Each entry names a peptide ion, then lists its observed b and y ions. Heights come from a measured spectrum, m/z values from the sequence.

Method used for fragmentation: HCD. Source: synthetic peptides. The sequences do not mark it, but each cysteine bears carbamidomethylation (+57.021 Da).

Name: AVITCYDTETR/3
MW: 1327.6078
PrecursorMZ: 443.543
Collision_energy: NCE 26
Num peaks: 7
171.1128 100 b2
175.1190 42 y1
276.1666 27 y2
545.2752 24 b5
621.2839 25 y5
784.3472 45 y6
944.3778 27 y7

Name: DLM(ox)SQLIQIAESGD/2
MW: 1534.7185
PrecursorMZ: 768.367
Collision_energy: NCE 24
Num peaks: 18
134.0448 18 y1
191.0663 27 y2
229.1183 5 b2
278.0983 100 y3
376.1537 30 b3
407.1409 37 y4
463.1857 12 b4
478.1780 74 y5
591.2620 74 y6
704.3284 86 b6
719.3206 80 y7
817.4124 74 b7
832.4047 23 y8
945.4710 53 b8
945.4888 53 y9
1058.5551 66 b9
1129.5922 22 b10
1258.6348 21 b11

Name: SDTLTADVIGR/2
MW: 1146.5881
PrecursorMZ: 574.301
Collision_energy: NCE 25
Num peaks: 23
175.1190 2 y1
203.0663 11 b2
232.1404 12 y2
304.1139 34 b3
345.2245 9 y3
366.2060 1 y7^2
417.1980 9 b4
422.7480 2 y8^2
444.2929 8 y4
473.2718 7 y9^2
518.2457 9 b5
530.7853 1 y10^2
559.3198 26 y5
589.2828 2 b6
630.3569 45 y6
704.3098 2 b7
731.4046 100 y7
803.3781 2 b8
844.4887 20 y8
916.4622 1 b9
945.5364 9 y9
973.4836 1 b10
1060.5634 1 y10

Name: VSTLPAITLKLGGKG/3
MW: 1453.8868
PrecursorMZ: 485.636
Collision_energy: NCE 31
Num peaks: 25
187.1077 11 b2
204.1343 1 y2
261.1557 1 y3
280.1818 1 y6^2
288.1554 2 b3
318.1772 3 y4
336.7238 1 y7^2
387.2476 1 y8^2
401.2395 1 b4
431.2613 4 y5
443.7896 4 y9^2
479.3082 4 y10^2
498.2922 1 b5
527.8346 100 y11^2
559.3562 5 y6
569.3293 1 b6
584.3766 9 y12^2
634.9005 2 y13^2
672.4403 5 y7
678.4165 4 y14^2
773.4880 13 y8
886.5720 7 y9
957.6091 5 y10
1054.6619 12 y11
1167.7460 1 y12

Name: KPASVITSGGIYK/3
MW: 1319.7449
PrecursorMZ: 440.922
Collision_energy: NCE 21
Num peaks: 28
147.1128 2 y1
226.1550 1 b2
240.6445 1 y4^2
242.1499 1 b5^2
269.1552 1 y5^2
297.1921 1 b3
298.6920 3 b6^2
310.1761 6 y2
312.6712 9 y6^2
349.2158 10 b7^2
363.1951 20 y7^2
384.2242 5 b4
392.7318 1 b8^2
419.7371 3 y8^2
421.2425 1 b9^2
480.2816 7 y4
483.2926 100 b5
537.3031 27 y5
587.8270 3 b12^2
596.3766 42 b6
596.8323 1 y12^2
624.3351 47 y6
697.4243 7 b7
725.3828 70 y7
784.4564 1 b8
838.4669 2 y8
898.4993 1 b10
1011.5833 1 b11

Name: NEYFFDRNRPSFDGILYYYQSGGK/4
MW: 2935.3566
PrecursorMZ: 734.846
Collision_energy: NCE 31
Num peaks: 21
147.1128 31 y1
204.1343 10 y2
244.0928 14 b2
261.1557 27 y3
348.1878 44 y4
401.6901 6 y7^2
407.1561 6 b3
476.2463 30 y5
483.2218 6 y8^2
621.7861 5 b9^2
639.3097 94 y6
799.3803 8 y14^2
802.3730 89 y7
844.8762 61 b13^2
873.3870 100 b14^2
898.4310 6 y22^3
929.9290 94 b15^2
965.4363 62 y8
986.4710 73 b16^2
1068.0027 26 b17^2
1078.5204 13 y9

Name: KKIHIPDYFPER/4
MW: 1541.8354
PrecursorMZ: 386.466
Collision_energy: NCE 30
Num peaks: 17
129.1022 10 b2^2
175.1190 25 y1
201.1108 17 y3^2
257.1972 1 b2
274.6450 1 y4^2
304.1616 10 y2
310.7158 2 b5^2
359.2421 1 b6^2
370.2813 1 b3
401.2143 100 y3
416.7556 24 b7^2
498.2873 33 b8^2
507.3402 3 b4
548.2827 3 y4
571.8215 1 b9^2
620.4243 7 b5
832.5040 4 b7

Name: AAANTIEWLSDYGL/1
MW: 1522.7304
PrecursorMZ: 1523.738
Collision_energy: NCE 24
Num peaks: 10
542.2933 9 b6
671.3359 10 b7
853.4091 36 y7
857.4152 38 b8
970.4993 76 b9
982.4517 26 y8
1057.5312 21 b10
1172.5582 54 b11
1335.6216 100 b12
1392.6431 41 b13

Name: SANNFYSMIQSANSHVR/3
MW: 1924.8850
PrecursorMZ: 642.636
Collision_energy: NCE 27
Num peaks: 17
159.0764 25 b2
175.1190 11 y1
273.1194 9 b3
449.7281 12 y8^2
506.2701 15 y9^2
534.2307 14 b5
571.7904 23 y10^2
612.3212 13 y5
615.3064 54 y11^2
683.3583 17 y6
696.8381 100 y12^2
770.3723 98 y13^2
770.3904 98 y7
827.3937 26 y14^2
884.4152 43 y15^2
898.4490 44 y8
1011.5330 16 y9

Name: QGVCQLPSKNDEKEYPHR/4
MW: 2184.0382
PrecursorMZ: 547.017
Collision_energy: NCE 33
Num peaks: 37
175.1190 18 y1
186.0873 3 b2
205.1190 5 y3^2
285.1557 9 b3
286.6506 4 y4^2
312.1779 4 y2
351.1719 2 y5^2
409.2306 45 y3
415.2194 6 y6^2
439.2178 1 y10^3
445.1864 7 b4
468.2285 2 y11^3
479.7407 20 y7^2
500.5794 36 y12^3
537.2542 1 y8^2
538.2741 16 y13^3
572.2939 27 y4
580.9603 3 y14^3
594.2756 8 y9^2
614.2930 2 b11^2
634.3038 26 y15^3
658.3231 11 y10^2
667.3267 2 y16^3
686.3290 4 b6
686.3338 4 y17^3
701.3365 24 y5
701.8391 18 y11^2
742.8618 3 b13^2
750.3655 100 y12^2
783.3818 2 b7
806.9075 13 y13^2
829.4315 5 y6
870.9368 1 y14^2
950.9521 2 y15^2
958.4741 3 y7
1073.5011 3 y8
1187.5439 3 y9

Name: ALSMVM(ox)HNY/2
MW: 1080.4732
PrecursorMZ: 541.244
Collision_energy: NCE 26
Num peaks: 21
182.0812 8 y1
185.1284 55 b2
272.1605 20 b3
296.1241 4 y2
340.1471 2 y5^2
393.6855 1 b7^2
403.2010 3 b4
405.6673 4 y6^2
433.1830 17 y3
449.1833 27 y7^2
450.7069 2 b8^2
502.2694 3 b5
505.7253 10 y8^2
580.2184 22 y4
649.3048 1 b6
679.2868 33 y5
786.3637 1 b7
810.3273 19 y6
897.3593 100 y7
900.4066 3 b8
1010.4434 1 y8

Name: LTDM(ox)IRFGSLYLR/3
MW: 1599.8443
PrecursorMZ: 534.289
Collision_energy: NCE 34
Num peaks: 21
175.1190 17 y1
215.1390 16 b2
226.1368 1 y3^2
282.6788 1 y4^2
288.2030 3 y2
330.1660 2 b3
373.6969 1 b6^2
451.2664 7 y3
477.2014 1 b4
506.2903 11 y8^2
519.2579 1 b9^2
562.8324 14 y9^2
564.3504 3 y4
636.3501 26 y10^2
651.3824 3 y5
693.8635 83 y11^2
708.4039 6 y6
744.3874 100 y12^2
855.4723 5 y7
1037.5084 1 b9
1313.6559 1 b11